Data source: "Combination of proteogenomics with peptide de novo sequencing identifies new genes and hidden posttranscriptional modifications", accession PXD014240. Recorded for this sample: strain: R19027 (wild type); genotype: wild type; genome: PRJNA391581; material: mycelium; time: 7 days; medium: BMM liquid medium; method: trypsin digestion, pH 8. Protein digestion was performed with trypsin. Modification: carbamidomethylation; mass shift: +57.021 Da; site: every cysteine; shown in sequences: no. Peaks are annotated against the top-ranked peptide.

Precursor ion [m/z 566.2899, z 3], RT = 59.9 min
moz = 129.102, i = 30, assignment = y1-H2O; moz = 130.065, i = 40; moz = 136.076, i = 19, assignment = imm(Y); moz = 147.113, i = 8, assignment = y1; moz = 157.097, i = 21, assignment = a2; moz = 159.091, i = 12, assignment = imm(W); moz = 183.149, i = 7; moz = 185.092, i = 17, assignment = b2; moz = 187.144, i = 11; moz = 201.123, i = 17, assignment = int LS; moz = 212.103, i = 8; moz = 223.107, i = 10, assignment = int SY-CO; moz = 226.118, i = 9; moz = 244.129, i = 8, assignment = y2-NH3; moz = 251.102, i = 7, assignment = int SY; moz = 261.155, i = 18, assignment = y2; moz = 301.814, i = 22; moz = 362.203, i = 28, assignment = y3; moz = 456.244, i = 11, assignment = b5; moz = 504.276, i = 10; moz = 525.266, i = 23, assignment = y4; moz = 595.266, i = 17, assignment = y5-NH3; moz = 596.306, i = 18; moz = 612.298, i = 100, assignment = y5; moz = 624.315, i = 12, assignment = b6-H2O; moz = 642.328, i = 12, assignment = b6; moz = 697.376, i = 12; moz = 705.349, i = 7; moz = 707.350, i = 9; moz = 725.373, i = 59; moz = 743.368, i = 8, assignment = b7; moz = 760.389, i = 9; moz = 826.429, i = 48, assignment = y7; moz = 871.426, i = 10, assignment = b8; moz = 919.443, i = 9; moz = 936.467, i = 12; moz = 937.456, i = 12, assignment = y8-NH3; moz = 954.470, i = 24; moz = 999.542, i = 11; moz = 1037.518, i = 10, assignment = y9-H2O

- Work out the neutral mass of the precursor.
  Applying (m/z − 1.00728) × 3 yields 1695.848 Da.

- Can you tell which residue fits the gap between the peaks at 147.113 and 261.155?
  Taking the difference yields 114.042, in agreement with asparagine (N), residue mass 114.043.

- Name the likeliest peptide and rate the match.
  SPLGTWTQTLSYTNK 99%

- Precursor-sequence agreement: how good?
  Theoretical m/z = 566.2895, thus error = +0.6 ppm.

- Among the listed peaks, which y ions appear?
  y1, y2, y3, y4, y5 and y7.

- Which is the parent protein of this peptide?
  Peptide N-acetyl-beta-D-glucosaminyl asparaginase amidase A N-terminal domain-containing protein (SMACR_08359, A0A8S8ZKQ0), residues 569 to 583.